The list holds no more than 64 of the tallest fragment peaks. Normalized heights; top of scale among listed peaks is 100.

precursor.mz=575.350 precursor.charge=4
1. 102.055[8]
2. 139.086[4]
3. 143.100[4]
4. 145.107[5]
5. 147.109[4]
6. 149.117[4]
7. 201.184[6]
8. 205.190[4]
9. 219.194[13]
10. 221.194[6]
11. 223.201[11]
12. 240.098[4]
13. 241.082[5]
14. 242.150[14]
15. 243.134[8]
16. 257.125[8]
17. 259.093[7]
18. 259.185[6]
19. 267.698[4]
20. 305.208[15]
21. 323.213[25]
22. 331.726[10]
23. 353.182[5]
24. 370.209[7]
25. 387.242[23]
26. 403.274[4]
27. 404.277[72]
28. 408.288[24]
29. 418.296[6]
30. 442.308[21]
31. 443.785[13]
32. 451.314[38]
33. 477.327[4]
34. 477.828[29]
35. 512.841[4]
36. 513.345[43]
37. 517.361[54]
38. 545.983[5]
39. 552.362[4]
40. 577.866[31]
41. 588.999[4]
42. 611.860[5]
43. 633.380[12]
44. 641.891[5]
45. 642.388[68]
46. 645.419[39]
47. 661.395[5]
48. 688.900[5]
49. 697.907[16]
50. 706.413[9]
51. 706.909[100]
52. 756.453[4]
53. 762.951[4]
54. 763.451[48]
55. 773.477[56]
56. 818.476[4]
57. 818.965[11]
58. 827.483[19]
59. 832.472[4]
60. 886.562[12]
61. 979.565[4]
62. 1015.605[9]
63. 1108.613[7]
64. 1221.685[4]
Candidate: [iTRAQ8plex]-VLQQLEEEAAK[iTRAQ8plex]K[iTRAQ8plex] (prob. 0.99)
Molecular formula: C81[13C]21H176N25[15N]3O30; Monoisotopic mass: 2297.3723 Da; Explained intensity: 75%; Cleavages seen: 11 of 11; Taxon: Phaeodactylum tricornutum; Observed mass: 2297.371 Da
Identified fragments:
m/z 102.055: imm(E)
m/z 241.082: internal-EE-H2O
m/z 242.150: internal-LQ
m/z 243.134: internal-LE
m/z 257.125: internal-QQ
m/z 259.093: internal-EE
m/z 305.208: whole tag
m/z 370.209: internal-LQQ
m/z 404.277: b1
m/z 442.308: y2^2
m/z 451.314: y1
m/z 477.828: y3^2
m/z 513.345: y4^2
m/z 517.361: b2
m/z 577.866: y5^2
m/z 633.380: y6-H2O^2
m/z 642.388: y6^2
m/z 645.419: b3
m/z 697.907: y7-H2O^2
m/z 706.909: y7^2
m/z 756.453: b4-NH3
m/z 763.451: y8^2
m/z 773.477: b4
m/z 818.476: y9-H2O^2
m/z 818.965: y9-NH3^2
m/z 827.483: y9^2
m/z 886.562: b5
m/z 1015.605: b6

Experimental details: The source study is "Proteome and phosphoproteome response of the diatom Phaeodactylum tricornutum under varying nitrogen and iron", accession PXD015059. Material from Phaeodactylum tricornutum was analysed. Experimental condition: material: cells. Digestion was done with trypsin. The mass spectrometer was LTQ Orbitrap Velos.